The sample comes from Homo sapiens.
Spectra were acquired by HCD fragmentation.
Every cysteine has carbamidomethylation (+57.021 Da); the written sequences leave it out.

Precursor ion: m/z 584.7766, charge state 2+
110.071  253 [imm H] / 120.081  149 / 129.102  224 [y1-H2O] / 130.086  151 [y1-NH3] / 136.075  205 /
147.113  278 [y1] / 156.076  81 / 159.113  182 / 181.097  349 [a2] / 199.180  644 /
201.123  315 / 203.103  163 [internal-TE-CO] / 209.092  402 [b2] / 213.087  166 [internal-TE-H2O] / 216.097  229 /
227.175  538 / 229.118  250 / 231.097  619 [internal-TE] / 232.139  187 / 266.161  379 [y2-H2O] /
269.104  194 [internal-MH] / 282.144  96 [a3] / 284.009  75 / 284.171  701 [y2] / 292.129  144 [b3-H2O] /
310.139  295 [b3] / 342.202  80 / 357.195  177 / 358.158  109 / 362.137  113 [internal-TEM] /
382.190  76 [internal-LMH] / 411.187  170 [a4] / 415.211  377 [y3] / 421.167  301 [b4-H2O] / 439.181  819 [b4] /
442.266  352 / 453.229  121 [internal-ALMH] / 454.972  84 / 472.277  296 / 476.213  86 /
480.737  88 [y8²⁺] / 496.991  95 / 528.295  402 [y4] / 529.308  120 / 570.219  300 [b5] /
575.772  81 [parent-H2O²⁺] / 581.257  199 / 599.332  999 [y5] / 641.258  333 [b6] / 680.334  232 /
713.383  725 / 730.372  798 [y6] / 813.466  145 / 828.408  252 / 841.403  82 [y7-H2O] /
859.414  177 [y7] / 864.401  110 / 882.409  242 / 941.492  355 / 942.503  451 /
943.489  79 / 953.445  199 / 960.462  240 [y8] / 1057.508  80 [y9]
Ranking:
- [-17.0265]-QPTEMALMHK (confidence 0.99)
Modified residues: cyclisation to pyroglutamate on the N-terminus | Chemical formula: C50H81N13O15S2 | Calculated mass: 1167.5417 Da | Matched intensity: 58% | Source protein: G-protein coupled receptor family C group 5 member C (GPRC5C, Q9NQ84) | Residues: 371-380 | Protein's organism: Homo sapiens